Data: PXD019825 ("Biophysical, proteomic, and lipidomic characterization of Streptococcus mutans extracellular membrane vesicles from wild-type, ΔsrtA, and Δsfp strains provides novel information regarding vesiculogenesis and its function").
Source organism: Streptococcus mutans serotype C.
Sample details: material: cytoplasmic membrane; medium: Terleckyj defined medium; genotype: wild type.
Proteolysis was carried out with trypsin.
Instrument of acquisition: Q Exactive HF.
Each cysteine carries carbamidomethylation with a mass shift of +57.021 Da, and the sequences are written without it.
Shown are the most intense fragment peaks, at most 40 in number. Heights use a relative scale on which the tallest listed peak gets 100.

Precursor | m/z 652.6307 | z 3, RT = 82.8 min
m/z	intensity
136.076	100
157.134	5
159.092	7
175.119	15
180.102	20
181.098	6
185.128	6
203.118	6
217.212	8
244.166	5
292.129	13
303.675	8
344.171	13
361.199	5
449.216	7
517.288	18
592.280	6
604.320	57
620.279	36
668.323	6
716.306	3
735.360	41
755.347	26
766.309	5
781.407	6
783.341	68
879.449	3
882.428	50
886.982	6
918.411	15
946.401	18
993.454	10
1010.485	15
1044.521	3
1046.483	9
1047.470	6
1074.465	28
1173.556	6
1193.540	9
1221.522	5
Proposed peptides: {"RYENGYYQFMSGVWR": 0.99}
Modifications: none
Chemical formula: C90H122N24O24S
Theoretical neutral mass: 1954.8785 Da
Mass error: -4.2 ppm
Explained intensity: 84%
Backbone bonds with an ion: 10 of 14
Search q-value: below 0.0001
Neutral mass: 1954.870 Da
Residues whose order the peaks leave open: R1-E3, N4-G5, G12-V13
Fragment assignments: 136.076 -> Y immonium; 159.092 -> W immonium; 175.119 -> y1; 292.129 -> internal YQ; 344.171 -> y2-NH3; 361.199 -> y2; 449.216 -> b3; 517.288 -> y4; 592.280 -> a5; 604.320 -> y5; 620.279 -> b5; 735.360 -> y6; 755.347 -> a6; 766.309 -> b6-NH3; 783.341 -> b6; 882.428 -> y7; 918.411 -> a7; 946.401 -> b7; 993.454 -> y8-NH3; 1010.485 -> y8; 1074.465 -> b8; 1173.556 -> y9; 1193.540 -> a9; 1221.522 -> b9